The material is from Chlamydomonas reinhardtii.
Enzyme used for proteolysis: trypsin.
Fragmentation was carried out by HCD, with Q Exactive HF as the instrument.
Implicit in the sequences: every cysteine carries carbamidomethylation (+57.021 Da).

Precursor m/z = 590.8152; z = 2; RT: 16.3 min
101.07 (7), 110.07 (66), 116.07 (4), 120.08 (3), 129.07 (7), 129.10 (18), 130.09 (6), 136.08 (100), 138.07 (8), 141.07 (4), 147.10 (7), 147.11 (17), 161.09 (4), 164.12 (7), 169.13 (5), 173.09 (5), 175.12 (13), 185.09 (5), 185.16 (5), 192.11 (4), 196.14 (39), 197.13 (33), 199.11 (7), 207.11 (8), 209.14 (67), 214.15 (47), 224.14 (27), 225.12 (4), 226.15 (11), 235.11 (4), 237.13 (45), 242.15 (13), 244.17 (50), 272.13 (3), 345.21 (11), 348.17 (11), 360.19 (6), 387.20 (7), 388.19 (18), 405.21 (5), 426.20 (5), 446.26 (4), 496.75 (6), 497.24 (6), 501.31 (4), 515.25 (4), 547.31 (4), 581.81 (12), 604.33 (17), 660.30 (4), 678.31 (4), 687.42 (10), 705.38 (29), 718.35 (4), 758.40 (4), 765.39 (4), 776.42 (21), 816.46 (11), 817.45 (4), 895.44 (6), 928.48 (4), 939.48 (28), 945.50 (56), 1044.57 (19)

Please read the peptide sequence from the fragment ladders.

The uncharged mass of the precursor at m/z 590.8152 (2+) is 1179.616 Da.

y-ion ladder, read starting at the C-terminus, from H2O plus a proton (19.018):
y1 147.11: +128.09 = K
y2 244.17: +97.06 = P
y3 345.21: +101.04 = T
y4 446.26: +101.05 = T
y5 547.31: +101.05 = T
y6 604.33: +57.02 = G
y7 705.38: +101.05 = T
y8 776.42: +71.04 = A
y9 939.48: +163.06 = Y
From the last y ion up to MH+: 241.14 = a gap (could be L/I + Q, in either order)

From a start of one proton (1.007), the b ions read from the N-terminal end:
b2 242.15: +241.14 = a gap (could be L/I + Q, in either order)
b3 405.21: +163.06 = Y

Reading, N- to C-terminus: [241.14 Da]YATGTTTPK (unresolved stretches are given as masses).

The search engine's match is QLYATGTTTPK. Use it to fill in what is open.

241.14: QL, 241.143 by calculation
Peptide mass: 1179.614 Da (calculated).

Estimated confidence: very high
Peak assignments: 136.08 [immonium Y]; 244.17 [y2]; 214.15 [a2]; 705.38 [y7]; 939.48 [y9]; 224.14 [b2-H2O]; 776.42 [y8]; 129.10 [y1-H2O]; 388.19 [b3-NH3]; 147.11 [y1]; 604.33 [y6]; 242.15 [b2]; 581.81 [prec-H2O^2]; 345.21 [y3]; 226.15 [y2-H2O]; 207.11 [internal YA-CO]; 101.07 [a1]; 387.20 [b3-H2O]; 199.11 [internal TP]; 130.09 [y1-NH3]; 173.09 [internal AT]; 405.21 [b3]; 758.40 [y8-H2O]; 225.12 [b2-NH3]; 235.11 [internal YA]; 547.31 [y5]; 446.26 [y4]